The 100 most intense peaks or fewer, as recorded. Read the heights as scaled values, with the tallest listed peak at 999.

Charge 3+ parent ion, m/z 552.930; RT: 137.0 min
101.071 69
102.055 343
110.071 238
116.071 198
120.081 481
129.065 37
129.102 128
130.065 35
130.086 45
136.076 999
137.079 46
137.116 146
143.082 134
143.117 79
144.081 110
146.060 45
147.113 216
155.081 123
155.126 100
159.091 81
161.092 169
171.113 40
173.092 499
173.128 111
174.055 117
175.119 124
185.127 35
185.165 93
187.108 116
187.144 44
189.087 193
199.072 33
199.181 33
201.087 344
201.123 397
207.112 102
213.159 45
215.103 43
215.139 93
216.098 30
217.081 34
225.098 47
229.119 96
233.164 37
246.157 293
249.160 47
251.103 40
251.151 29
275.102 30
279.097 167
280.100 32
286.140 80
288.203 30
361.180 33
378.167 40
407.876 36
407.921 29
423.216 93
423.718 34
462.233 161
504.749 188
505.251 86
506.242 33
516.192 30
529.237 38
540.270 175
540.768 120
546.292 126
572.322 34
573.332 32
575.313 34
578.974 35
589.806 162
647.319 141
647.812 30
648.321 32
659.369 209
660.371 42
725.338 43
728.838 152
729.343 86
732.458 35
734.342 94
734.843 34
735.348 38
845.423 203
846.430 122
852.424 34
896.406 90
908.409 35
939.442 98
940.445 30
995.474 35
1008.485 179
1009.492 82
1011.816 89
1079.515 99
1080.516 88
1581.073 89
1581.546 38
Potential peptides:
  AEYDVAYGESHLFR - strong, 90%
Chemical formula: C75H105N19O24; Theoretical neutral mass: 1655.7580 Da; Backbone bonds with an ion: 9 of 13; Protein: Collagen alpha-1(VI) chain (COL6A1, P12109); Protein positions: 992-1005; Protein's organism: Homo sapiens; Neutral mass: 1655.768 Da
Peak identities: 175.119 y1, 572.322 y4, 659.369 y5, 845.423 y7, 423.216 y7++, 1008.485 y8, 504.749 y8++, 1079.515 y9, 540.270 y9++, 589.806 y10++, 647.319 y11++, 728.838 y12++, 201.087 b2, 173.092 a2, 143.117 internal VA-CO, 171.113 internal VA, 187.108 internal DV-CO, 189.087 internal ES-CO, 199.072 internal ES-H2O, 215.103 internal DV, 217.081 internal ES, 225.098 internal SH, 251.103 internal YD-CO, 251.151 internal HL, 279.097 internal YD, 286.140 internal DVA, 378.167 internal YDV, 102.055 immonium E, 110.071 immonium H, 120.081 immonium F, 136.076 immonium Y, 137.079 immonium Y iso1, 280.100 internal YD iso1, 423.718 y7++ iso1, 505.251 y8++ iso1, 540.768 y9++ iso1, 660.371 y5 iso1, 729.343 y12++ iso1, 846.430 y7 iso1, 1009.492 y8 iso1, 1080.516 y9 iso1

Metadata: The sample comes from Homo sapiens. Recorded for this sample: material: FFPE prostate tissue; method: super-SILAC spike-in, SAX fractionation, Q Exactive. The spectra were recorded with HCD fragmentation.